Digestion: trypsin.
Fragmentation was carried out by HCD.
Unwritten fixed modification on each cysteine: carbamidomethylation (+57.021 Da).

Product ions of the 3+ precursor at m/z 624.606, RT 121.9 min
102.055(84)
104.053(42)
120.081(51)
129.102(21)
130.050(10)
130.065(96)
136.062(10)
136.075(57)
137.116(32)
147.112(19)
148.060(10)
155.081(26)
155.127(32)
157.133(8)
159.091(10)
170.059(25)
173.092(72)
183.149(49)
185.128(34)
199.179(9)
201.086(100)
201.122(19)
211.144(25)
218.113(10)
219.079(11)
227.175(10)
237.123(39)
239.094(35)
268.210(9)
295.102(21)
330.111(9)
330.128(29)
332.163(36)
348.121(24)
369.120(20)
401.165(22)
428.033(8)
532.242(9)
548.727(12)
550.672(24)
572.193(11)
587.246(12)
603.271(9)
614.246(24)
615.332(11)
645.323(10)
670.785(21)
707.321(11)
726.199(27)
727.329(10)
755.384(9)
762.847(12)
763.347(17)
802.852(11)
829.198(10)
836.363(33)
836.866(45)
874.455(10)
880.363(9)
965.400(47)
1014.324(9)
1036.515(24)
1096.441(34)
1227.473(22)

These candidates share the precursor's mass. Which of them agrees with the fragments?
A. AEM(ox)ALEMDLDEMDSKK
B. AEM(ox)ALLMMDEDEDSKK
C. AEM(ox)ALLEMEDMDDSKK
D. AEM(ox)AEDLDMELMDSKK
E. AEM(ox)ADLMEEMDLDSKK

B, sequence AEM(ox)ALLMMDEDEDSKK. Matches (b and y ions) = 8 for A, 14 for B, 11 for C, 6 for D and 6 for E.

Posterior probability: 0.99
Fragment matches:
  102.055 imm E
  104.053 imm M
  129.102 y1-H2O
  147.112 y1
  173.092 a2
  201.086 b2
  330.111 b3-H2O
  332.163 internal M(ox)AL
  348.121 b3
  532.242 b5
  548.727 y9²⁺
  603.271 p-CH4SO³⁺
  614.246 y10²⁺
  645.323 b6
  670.785 y11²⁺
  727.329 y12²⁺
  762.847 y13²⁺
  763.347 y13²⁺ M+1
  836.363 y14²⁺
  836.866 y14²⁺ M+1
  965.400 y8
  1096.441 y9
  1227.473 y10